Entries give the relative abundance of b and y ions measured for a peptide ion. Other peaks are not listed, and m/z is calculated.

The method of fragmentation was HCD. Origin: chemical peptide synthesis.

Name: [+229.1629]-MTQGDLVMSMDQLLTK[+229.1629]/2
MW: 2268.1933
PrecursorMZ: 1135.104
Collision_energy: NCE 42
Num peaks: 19
361.2107 400 b1
376.2757 440 y1
462.2584 230 b2
477.3234 410 y2
590.3170 150 b3
590.4075 210 y3
647.3384 70 b4
648.3487 20 y9++
703.4915 80 y4
762.3654 999 b5
831.5501 100 y5
875.4494 420 b6
974.5178 240 b7
1077.6176 20 y7
1105.5583 70 b8
1164.6495 40 y8
1192.5903 30 b9
1295.6901 20 y9
1438.6577 40 b11

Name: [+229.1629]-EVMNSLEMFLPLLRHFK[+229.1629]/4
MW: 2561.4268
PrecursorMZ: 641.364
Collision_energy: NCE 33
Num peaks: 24
359.2128 40 b1
376.2757 50 y1
380.5799 80 y7+++
408.7557 20 y4++
458.2812 150 b2
465.2978 30 y5++
521.8398 40 y6++
523.3442 40 y2
570.3661 999 y7++
589.3217 180 b3
626.9082 310 y8++
660.4031 60 y3
700.4424 450 y9++
703.3646 220 b4
765.9626 390 y10++
790.3967 380 b5
830.4839 400 y11++
887.0260 30 y12++
903.4807 80 b6
930.5420 10 y13++
1032.5233 170 b7
1139.7251 40 y7
1163.5638 50 b8
1310.6322 10 b9

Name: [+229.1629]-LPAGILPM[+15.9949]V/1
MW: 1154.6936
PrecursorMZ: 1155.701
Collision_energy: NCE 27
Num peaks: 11
343.2543 160 b1
362.1744 200 y3
440.3070 10 b2
475.2585 50 y4
511.3441 70 b3
568.3656 50 b4
681.4497 340 b5
794.5338 999 b6
813.4539 260 y8
891.5865 10 b7
1038.6219 30 b8

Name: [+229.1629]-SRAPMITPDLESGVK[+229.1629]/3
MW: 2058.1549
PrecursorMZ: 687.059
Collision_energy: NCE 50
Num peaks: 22
237.1553 310 b2++
272.6739 81 b3++
317.2022 189 b1
321.2003 175 b4++
376.2757 999 y1
386.7205 257 b5++
443.2625 67 b6++
473.3033 338 b2
475.3441 189 y2
493.7864 67 b7++
532.3656 216 y3
544.3405 108 b3
599.8262 135 b9++
619.3976 283 y4
641.3932 95 b4
644.3715 27 y10++
748.4402 81 y5
772.4337 216 b5
861.5243 40 y6
885.5178 40 b6
986.5654 27 b7
1198.6451 54 b9

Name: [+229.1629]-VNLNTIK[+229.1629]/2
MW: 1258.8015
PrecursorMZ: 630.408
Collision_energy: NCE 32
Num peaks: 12
329.2386 999 b1
376.2757 989 y1
443.2816 549 b2
489.3598 350 y2
556.3656 300 b3
590.4075 370 y3
670.4086 290 b4
704.4504 529 y4
771.4562 330 b5
817.5345 300 y5
884.5403 300 b6
931.5774 729 y6

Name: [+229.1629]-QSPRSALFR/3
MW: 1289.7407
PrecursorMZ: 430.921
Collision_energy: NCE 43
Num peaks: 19
120.0811 989 imm(F)
175.1190 999 y1
322.1874 240 y2
349.7110 230 b4++
358.2288 769 b1
375.2245 20 y6++
393.2270 170 b5++
423.7509 130 y7++
428.7455 310 b6++
435.2714 240 y3
445.2608 799 b2
467.2669 100 y8++
485.2876 150 b7++
506.3085 220 y4
542.3136 40 b3
593.3406 509 y5
785.4467 50 b5
856.4838 30 b6
933.5265 30 y8

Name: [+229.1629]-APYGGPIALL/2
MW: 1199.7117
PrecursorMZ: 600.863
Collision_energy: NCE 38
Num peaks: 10
132.1019 10 y1
245.1860 60 y2
301.2073 70 b1
398.2601 10 b2
561.3234 30 b3
618.3448 60 b4
675.3663 999 b5
772.4191 10 b6
885.5032 90 b7
956.5403 90 b8

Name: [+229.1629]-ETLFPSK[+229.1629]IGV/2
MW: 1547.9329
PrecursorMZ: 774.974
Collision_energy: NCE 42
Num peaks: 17
359.2128 759 b1
415.2709 20 y6++
460.2605 979 b2
545.3471 380 y8++
573.3445 999 b3
631.3815 250 b7++
645.4497 130 y4
687.9235 50 b8++
716.4342 40 b9++
720.4130 719 b4
732.4817 90 y5
817.4657 30 b5
829.5345 749 y6
904.4977 70 b6
976.6029 180 y7
1089.6869 50 y8
1190.7346 60 y9

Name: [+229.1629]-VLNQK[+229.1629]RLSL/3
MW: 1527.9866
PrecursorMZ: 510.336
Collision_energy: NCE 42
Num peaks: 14
132.1019 130 y1
219.1339 230 y2
329.2386 999 b1
423.2921 50 y5++
442.3227 549 b2
487.3214 40 y6++
488.3191 90 y4
521.3447 460 b5++
544.3429 260 y7++
556.3656 410 b3
599.3953 40 b6++
600.8849 310 y8++
684.4242 110 b4
1087.6785 50 y7

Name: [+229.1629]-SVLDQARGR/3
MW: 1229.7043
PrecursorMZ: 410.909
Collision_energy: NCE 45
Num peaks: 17
175.1190 290 y1
194.6244 10 y3++
230.1430 50 y4++
232.1404 380 y2
294.1722 220 y5++
317.2022 999 b1
351.6857 20 y6++
408.2278 40 y7++
416.2707 719 b2
457.7620 20 y8++
459.2786 20 y4
529.3547 130 b3
587.3372 40 y5
644.3817 170 b4
702.3641 30 y6
772.4402 10 b5
815.4482 20 y7

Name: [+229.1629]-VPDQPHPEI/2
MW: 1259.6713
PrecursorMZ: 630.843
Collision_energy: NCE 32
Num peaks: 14
261.1445 70 y2
329.2386 470 b1
358.1973 999 y3
452.2479 549 b6++
495.2562 70 y4
500.7743 60 b7++
541.3184 539 b3
565.2956 370 b8++
592.3090 90 y5
669.3769 719 b4
720.3675 40 y6
766.4297 60 b5
903.4886 679 b6
932.4472 140 y8

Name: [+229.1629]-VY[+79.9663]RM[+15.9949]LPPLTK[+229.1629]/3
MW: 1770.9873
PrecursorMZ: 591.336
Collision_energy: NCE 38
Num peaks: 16
329.2386 60 b1
344.2338 180 y4++
364.6883 270 b3++
376.2757 230 y1
392.7601 999 y5++
438.2060 140 b4++
477.3234 360 y2
494.7481 200 b5++
543.2745 60 b6++
572.2683 30 b2
590.4075 170 y3
648.3428 20 b8++
687.4603 539 y4
784.5130 599 y5
897.5970 40 y6
988.4888 20 b5

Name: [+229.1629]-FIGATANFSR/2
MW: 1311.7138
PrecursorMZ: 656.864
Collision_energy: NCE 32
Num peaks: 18
175.1190 529 y1
262.1510 80 y2
377.2386 999 b1
409.2194 60 y3
490.3227 410 b2
523.2623 40 y4
547.3442 160 b3
594.2994 80 y5
618.3813 300 b4
695.3471 110 y6
719.4290 310 b5
766.3842 100 y7
790.4661 250 b6
823.4057 659 y8
904.5090 400 b7
936.4897 579 y9
1051.5774 110 b8
1138.6094 150 b9

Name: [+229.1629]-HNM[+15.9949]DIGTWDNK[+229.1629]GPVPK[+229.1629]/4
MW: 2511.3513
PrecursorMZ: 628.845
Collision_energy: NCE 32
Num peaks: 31
237.1679 60 y2++
241.1397 30 b2++
314.6573 60 b3++
367.2291 50 b1
372.1708 450 b4++
376.2757 90 y1
428.7129 60 b5++
457.2236 80 b6++
473.3285 519 y2
481.2720 30 b2
507.7474 20 b7++
542.3682 40 y6++
596.3031 10 b11+++
599.3896 150 y7++
629.0243 999 y13+++
656.9031 210 y8++
658.3005 20 b9++
669.4497 40 y4
726.4711 70 y5
743.3344 100 b4
749.9427 150 y9++
800.4666 70 y10++
828.9773 350 y11++
856.4185 50 b5
885.5193 30 y12++
893.9510 10 b11++
913.4399 50 b6
922.4617 30 b12++
943.0328 20 y13++
1014.4876 40 b7
1020.5223 10 b14++